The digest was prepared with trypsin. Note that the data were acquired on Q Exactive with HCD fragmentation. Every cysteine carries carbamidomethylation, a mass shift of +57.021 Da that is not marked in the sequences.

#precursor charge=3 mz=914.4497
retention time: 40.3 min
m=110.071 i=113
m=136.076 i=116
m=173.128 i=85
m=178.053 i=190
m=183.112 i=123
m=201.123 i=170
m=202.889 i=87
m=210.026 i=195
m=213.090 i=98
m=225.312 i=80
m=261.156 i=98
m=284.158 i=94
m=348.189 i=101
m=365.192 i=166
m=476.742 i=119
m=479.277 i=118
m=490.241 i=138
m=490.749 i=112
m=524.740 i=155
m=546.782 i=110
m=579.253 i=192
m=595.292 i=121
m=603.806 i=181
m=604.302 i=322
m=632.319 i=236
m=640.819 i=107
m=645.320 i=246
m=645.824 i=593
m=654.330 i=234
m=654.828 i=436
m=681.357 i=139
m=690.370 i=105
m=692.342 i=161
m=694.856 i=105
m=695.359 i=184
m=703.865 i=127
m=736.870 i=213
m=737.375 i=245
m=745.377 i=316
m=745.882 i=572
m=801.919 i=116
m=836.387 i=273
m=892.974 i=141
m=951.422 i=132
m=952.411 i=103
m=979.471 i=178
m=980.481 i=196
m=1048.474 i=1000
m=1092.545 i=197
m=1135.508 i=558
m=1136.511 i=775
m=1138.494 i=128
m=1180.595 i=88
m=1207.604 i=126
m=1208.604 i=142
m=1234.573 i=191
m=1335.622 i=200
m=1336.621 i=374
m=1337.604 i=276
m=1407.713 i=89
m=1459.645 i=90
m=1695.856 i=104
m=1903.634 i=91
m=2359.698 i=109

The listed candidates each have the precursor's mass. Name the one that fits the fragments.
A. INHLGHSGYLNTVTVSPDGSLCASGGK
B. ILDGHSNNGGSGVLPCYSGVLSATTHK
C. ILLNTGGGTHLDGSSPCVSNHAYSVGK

Option A, INHLGHSGYLNTVTVSPDGSLCASGGK.

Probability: 99%
Explained peaks:
* 110.071 = immonium H
* 136.076 = immonium Y
* 173.128 = int TV-28
* 183.112 = int TV-18
* 201.123 = int TV
* 261.156 = y3
* 284.158 = int VSP
* 348.189 = y4
* 365.192 = b3
* 490.241 = b9^2+
* 524.740 = y11^2+
* 546.782 = b10^2+
* 579.253 = y6
* 595.292 = b11-17^2+
* 603.806 = b11^2+
* 645.320 = b12-18^2+
* 645.824 = b12-17^2+
* 654.330 = b12^2+
* 692.342 = y7
* 694.856 = b13-18^2+
* 695.359 = b13-17^2+
* 703.865 = b13^2+
* 745.377 = b14-18^2+
* 745.882 = b14-17^2+
* 836.387 = y9
* 951.422 = y10
* 979.471 = b9
* 980.481 = b9 iso1
* 1048.474 = y11
* 1092.545 = b10
* 1135.508 = y12
* 1136.511 = y12 iso1
* 1234.573 = y13
* 1335.622 = y14